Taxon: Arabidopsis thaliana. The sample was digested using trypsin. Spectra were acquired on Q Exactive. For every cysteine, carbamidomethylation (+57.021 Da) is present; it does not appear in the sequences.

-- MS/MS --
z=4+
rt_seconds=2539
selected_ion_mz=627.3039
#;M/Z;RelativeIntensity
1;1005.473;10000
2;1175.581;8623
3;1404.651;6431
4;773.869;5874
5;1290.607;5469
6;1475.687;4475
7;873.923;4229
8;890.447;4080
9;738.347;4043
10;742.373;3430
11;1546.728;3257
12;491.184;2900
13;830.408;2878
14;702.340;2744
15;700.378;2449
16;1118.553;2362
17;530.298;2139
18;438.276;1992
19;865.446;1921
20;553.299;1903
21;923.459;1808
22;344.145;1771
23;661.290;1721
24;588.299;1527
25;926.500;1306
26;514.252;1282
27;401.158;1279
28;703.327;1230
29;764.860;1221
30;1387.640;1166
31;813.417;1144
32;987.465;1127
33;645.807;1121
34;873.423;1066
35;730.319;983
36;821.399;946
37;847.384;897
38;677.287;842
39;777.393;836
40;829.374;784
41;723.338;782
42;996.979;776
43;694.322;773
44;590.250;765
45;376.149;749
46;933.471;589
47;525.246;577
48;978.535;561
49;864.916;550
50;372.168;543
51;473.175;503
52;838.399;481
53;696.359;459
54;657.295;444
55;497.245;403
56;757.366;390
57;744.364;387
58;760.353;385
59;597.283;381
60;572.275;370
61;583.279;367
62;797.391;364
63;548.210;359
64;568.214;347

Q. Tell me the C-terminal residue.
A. The residue is lysine (K).

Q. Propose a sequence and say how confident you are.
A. GIDDIM[+15.9949]VSLAANDGIDW[+3.9949]FDYKK
Confidence: fairly confident

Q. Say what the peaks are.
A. int IDD at 344.145; y3 at 438.276; int DDIM[+15.9949] at 491.184; b5 at 514.252; y4 at 553.299; y9^2+ at 588.299; y10^2+ at 645.807; b6 at 661.290; y11-NH3^2+ at 694.322; b7-CH4SO at 696.359; y5 at 700.378; y12^2+ at 738.347; b7 at 760.353; y13-H2O^2+ at 764.860; y13^2+ at 773.869; y14-H2O^2+ at 821.399; b8-H2O at 829.374; y14^2+ at 830.408; b8 at 847.384; y15-H2O^2+ at 864.916; y6-NH3 at 873.423; y15^2+ at 873.923; y6 at 890.447; y16^2+ at 923.459; y7-H2O at 987.465; y17^2+ at 996.979; y7 at 1005.473; y8 at 1118.553; y9 at 1175.581; y10 at 1290.607; y11 at 1404.651; y12 at 1475.687; y13 at 1546.728

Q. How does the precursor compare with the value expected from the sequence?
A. Calc. m/z 627.3006, error +5.2 ppm.